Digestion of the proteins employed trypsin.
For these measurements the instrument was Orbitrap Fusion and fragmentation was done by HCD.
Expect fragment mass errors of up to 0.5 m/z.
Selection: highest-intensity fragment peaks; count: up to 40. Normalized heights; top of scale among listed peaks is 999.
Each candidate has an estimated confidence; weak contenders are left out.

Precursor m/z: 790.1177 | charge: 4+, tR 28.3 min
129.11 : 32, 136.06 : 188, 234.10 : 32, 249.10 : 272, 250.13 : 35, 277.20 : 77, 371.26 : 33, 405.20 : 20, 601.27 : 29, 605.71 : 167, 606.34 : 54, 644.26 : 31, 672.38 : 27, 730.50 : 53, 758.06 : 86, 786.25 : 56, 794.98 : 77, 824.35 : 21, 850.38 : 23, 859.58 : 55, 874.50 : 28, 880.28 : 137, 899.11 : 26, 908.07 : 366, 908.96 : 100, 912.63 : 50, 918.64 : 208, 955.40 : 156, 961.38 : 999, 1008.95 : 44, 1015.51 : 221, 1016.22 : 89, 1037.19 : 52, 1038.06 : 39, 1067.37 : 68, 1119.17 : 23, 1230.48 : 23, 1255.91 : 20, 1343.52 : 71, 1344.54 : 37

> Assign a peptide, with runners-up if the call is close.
{"LYQDTRGSYGSDPEEEEYRQQLAAHSK": "very high"}

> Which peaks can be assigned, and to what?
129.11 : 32 [y1-H2O+], 136.06 : 188 [immonium Y], 234.10 : 32 [y2+], 249.10 : 272 [a2+], 250.13 : 35 [?], 277.20 : 77 [b2+], 371.26 : 33 [y3+], 405.20 : 20 [b3+], 601.27 : 29 [y10++], 605.71 : 167 [y15+++ or b11-H2O++], 606.34 : 54 [?], 644.26 : 31 [y16+++], 672.38 : 27 [b12++], 730.50 : 53 [y12++], 758.06 : 86 [?], 786.25 : 56 [?], 794.98 : 77 [y13++], 824.35 : 21 [?], 850.38 : 23 [?], 859.58 : 55 [y14++], 874.50 : 28 [?], 880.28 : 137 [y23+++], 899.11 : 26 [y15-H2O++], 908.07 : 366 [y15++], 908.96 : 100 [?], 912.63 : 50 [?], 918.64 : 208 [y24+++], 955.40 : 156 [y25-H2O+++], 961.38 : 999 [y25+++], 1008.95 : 44 [y17++], 1015.51 : 221 [y26+++], 1016.22 : 89 [?], 1037.19 : 52 [?], 1038.06 : 39 [?], 1067.37 : 68 [b9-NH3+], 1119.17 : 23 [y19++], 1230.48 : 23 [?], 1255.91 : 20 [?], 1343.52 : 71 [b12+], 1344.54 : 37 [b12+ isotope]

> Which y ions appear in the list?
y2, y3, y10, y12, y13, y14, y15, y16, y17, y19, y23, y24, y25 and y26.